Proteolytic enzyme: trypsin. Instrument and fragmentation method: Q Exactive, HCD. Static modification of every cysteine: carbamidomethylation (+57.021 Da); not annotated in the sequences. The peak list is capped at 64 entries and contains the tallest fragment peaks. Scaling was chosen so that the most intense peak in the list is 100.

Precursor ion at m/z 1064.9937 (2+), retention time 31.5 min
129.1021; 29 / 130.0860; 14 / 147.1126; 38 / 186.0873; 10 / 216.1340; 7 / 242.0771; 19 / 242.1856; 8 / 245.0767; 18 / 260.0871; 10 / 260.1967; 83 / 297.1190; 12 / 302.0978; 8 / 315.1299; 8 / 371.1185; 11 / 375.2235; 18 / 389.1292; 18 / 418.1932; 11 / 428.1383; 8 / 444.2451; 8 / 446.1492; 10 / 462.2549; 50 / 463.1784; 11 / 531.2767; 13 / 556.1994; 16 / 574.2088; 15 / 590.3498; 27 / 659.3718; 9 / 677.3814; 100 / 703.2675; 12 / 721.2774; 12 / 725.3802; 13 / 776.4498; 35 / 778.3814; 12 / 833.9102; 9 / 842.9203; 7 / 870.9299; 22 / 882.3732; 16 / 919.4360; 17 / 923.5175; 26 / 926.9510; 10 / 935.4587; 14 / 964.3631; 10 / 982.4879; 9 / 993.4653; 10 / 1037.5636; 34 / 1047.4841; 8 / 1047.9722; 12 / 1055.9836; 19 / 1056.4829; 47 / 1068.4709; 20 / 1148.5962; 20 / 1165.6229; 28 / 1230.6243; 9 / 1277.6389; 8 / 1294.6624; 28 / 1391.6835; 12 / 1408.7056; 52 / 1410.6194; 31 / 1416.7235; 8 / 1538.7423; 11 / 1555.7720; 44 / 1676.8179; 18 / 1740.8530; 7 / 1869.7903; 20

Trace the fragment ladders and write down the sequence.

The neutral mass is 2127.973 Da for the 2+ precursor at m/z 1064.9937.

y ladder, read from the C-terminal end, beginning with water plus a proton (19.018):
y1 147.1126: +128.0948 = K
y2 260.1967: +113.0841 = L/I
y3 375.2235: +115.0268 = D
y4 462.2549: +87.0314 = S
y5 590.3498: +128.0949 = K
y6 677.3814: +87.0316 = S
y7 776.4498: +99.0684 = V
y8 923.5175: +147.0677 = F
y9 1037.5636: +114.0461 = N
y10 1165.6229: +128.0593 = Q
y11 1294.6624: +129.0395 = E
y12 1408.7056: +114.0432 = N
y13 1555.7720: +147.0664 = F
y15 1740.8530: +185.0810 = a mass that would fit A + N, or G + Q
What remains between the final y ion and the whole peptide (MH+)? 388.13 = a gap (residues unknown)

b series from the N-terminal end, starting value H+ (1.007):
b(n) 260.0871: +259.0798 = a mass that would fit C(+57.02) + V, or M + Q
b(n) 389.1292: +129.0421 = E
b(n) 446.1492: +57.0200 = G
b(n) 574.2088: +128.0596 = Q
b(n) 721.2774: +147.0686 = F
b(n) 964.3631: +243.0857 = a mass that would fit D + Q, or E + N, or G + W
b(n) 1869.7903: +905.4272 = a gap (residues unknown)
Final b -> MH+ less water: 241.18 = a mass that would fit K + L/I

That gives <gap 259.0798>EGQFNEQNFVSKSDLK; these steps do not settle the rest. L stands for leucine or isoleucine, which have the same mass.

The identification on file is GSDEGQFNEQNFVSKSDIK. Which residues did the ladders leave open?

259.0798 Da is GSD, whose residues add up to 259.080.
The peptide's calculated mass is 2127.971 Da.

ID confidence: very strong
Peak labels: y1-H2O at 129.10, y1-NH3 at 130.09, y1 at 147.11, internal-GQ at 186.09, internal-SK at 216.13, b3-H2O at 242.08, y2-H2O at 242.19, internal-DE at 245.08, b3 at 260.09, y2 at 260.20, internal-EGQ-H2O at 297.12, internal-DEG at 302.10, internal-EGQ at 315.13, b4-H2O at 371.12, y3 at 375.22, b4 at 389.13, internal-SKSD at 418.19, b5-H2O at 428.14, y4-H2O at 444.25, b5 at 446.15, y4 at 462.25, b6-H2O at 556.20, b6 at 574.21, y5 at 590.35, y6-H2O at 659.37, y6 at 677.38, b7-H2O at 703.27, b7 at 721.28, y7 at 776.45, y14-NH3^2+ at 833.91, y15^2+ at 870.93, y8 at 923.52, y16^2+ at 935.46, b9 at 964.36, y9 at 1037.56, prec-H2O^2+ at 1055.98, prec-NH3^2+ at 1056.48, y10-NH3 at 1148.60, y10 at 1165.62, y11-NH3 at 1277.64, y11 at 1294.66, y12-NH3 at 1391.68, y12 at 1408.71, y13-NH3 at 1538.74, y13 at 1555.77, y15 at 1740.85, b17 at 1869.79